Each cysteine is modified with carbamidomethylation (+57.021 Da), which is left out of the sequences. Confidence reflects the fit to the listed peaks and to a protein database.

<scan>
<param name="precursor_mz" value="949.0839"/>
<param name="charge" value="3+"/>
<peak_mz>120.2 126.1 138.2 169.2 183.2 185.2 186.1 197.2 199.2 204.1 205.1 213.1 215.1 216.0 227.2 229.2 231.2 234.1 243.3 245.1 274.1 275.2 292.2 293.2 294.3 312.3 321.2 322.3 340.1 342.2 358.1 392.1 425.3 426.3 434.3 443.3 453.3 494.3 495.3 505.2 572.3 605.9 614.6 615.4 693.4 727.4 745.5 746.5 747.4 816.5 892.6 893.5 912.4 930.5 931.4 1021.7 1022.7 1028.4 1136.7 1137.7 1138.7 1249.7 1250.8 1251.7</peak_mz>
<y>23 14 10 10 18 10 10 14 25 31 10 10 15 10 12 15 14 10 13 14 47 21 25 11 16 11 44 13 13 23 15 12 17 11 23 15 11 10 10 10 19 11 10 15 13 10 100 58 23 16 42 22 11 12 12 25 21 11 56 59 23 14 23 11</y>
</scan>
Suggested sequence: ETETFS(ph)DSS(ph)PIEIIDEFPTLISSK
Match confidence: very weak
Next best: ETETFSDS(ph)S(ph)PIEIIDEFPTLISSK (very weak); ETET(ph)FSDSS(ph)PIEIIDEFPTLISSK (very weak); ETETFS(ph)DS(ph)SPIEIIDEFPTLISSK (very weak)
The doubt is over which residue is modified.
Measured neutral mass: 2844.230 Da
Fragment ions under the best match: [(745.5, "y7"), (1136.7, "y10"), (274.1, "y5^2"), (321.2, "y3"), (892.6, "y8"), (1021.7, "y9"), (342.2, "b3-H2O"), (120.2, "imm. F"), (434.3, "y4"), (893.5, "y8 isotope"), (1022.7, "y9 isotope"), (443.3, "b4-H2O"), (1249.7, "y11"), (231.2, "b2"), (693.4, "b12-H3PO4^2"), (234.1, "y2"), (213.1, "b2-H2O")]

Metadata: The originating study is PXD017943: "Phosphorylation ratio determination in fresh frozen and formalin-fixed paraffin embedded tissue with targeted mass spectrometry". This one is from Homo sapiens. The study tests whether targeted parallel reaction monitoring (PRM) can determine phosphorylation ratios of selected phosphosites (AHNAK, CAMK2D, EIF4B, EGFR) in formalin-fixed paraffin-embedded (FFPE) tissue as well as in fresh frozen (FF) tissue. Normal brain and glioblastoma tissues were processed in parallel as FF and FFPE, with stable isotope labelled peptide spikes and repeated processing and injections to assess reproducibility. The sample: material: formalin-fixed paraffin-embedded brain tissue; clinical group: normal brain. Which instrument? Orbitrap Fusion Lumos. MS2 resolution: low (0.5 m/z tolerance).